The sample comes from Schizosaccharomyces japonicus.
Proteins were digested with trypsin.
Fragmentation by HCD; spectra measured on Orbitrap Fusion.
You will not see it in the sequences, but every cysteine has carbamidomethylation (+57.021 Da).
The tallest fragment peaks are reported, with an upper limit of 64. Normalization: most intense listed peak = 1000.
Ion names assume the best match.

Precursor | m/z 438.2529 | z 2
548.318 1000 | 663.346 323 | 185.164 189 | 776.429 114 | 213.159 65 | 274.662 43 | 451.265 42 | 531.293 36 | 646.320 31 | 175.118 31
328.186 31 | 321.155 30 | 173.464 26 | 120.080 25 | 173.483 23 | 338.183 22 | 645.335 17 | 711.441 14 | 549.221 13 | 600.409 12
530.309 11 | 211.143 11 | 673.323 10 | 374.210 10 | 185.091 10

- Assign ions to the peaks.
  175.118 = y1 +R | 338.183 = y2 +Y | 451.265 = y3 +I | 548.318 = y4 +P | 274.662 = y4++ | 663.346 = y5 +D | 776.429 = y6 +L | 213.159 = b2 +VL | 328.186 = b3 +D | 321.155 = y2-NH3 | 530.309 = y4-H2O | 531.293 = y4-NH3 | 645.335 = y5-H2O | 646.320 = y5-NH3 | 185.164 = a2 | 211.143 = int(PI)

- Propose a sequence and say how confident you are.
  VLDPIYR
Probability: 99%
Could also be: nothing close

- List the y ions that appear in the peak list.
  y1, y2, y3, y4, y5 and y6.

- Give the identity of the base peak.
  m/z 548.318 is y4: the last 4 residues (PIYR), charge 1+.

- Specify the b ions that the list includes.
  b2 and b3.

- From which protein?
  Elongation factor 2 (eft2b, B6JXX7), residues 277 to 283.